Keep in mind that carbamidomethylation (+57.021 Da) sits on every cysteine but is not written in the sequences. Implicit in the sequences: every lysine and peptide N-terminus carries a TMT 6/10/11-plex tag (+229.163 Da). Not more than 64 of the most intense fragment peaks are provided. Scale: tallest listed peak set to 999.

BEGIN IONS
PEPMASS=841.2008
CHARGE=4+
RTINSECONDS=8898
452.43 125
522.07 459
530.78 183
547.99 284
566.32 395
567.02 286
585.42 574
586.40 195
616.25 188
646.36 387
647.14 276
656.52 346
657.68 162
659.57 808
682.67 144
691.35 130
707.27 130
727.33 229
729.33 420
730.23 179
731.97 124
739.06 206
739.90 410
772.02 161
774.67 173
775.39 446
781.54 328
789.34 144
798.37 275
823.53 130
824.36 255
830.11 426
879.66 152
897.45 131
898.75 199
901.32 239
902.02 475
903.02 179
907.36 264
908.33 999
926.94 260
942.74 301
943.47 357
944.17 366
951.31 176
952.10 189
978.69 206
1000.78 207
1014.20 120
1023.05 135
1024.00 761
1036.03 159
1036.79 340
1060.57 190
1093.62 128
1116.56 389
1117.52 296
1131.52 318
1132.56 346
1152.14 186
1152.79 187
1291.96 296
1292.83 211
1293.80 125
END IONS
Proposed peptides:
1) ADAEGGGSSVAWCAPGVVVAPTPVVAAAPTVLR (highly likely, 90%)
PTMs: only the fixed ones | Error: +1.1 ppm | Intensity explained: 29% | Protein match: VPS13-like middle region domain-containing protein (PAPYR_8520, A0ABQ8UDX8) | Protein positions: 646-678 | Residues the ladder does not order: A1-E4, G5-V10, C13-V18, P21-T22, P23-V24, P29-R33
Peaks accounted for: y5+ at 585.42, y5+ M+1 at 586.40, b4+ at 616.25, y6+ at 656.52, y6+ M+1 at 657.68, y7+ at 727.33, y8+ at 798.37, y9-H2O+ at 879.66, y9+ at 897.45, y20++ or b9-H2O+ at 943.47, b18++ at 951.31, y10-H2O+ at 978.69, b19++ at 1000.78, y21++ at 1023.05, b20++ at 1036.03, b10+ at 1060.57, y11+ at 1093.62, y22++ at 1116.56, b11+ at 1131.52, y23++ at 1152.14, y13+ at 1291.96, y13+ M+1 at 1292.83

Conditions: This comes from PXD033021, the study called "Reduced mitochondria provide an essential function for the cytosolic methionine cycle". Organism(s): Paratrimastix pyriformis. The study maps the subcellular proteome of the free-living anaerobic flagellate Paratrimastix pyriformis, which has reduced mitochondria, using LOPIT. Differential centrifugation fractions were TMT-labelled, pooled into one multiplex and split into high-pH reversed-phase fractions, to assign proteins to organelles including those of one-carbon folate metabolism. The sample: material: cells; tmt channels: differential centrifugation subcellular fractions (LOPIT). Digested with trypsin. Fragmentation: CID; instrument: Orbitrap Fusion. The fragment scans are low resolution (about ±0.5 m/z).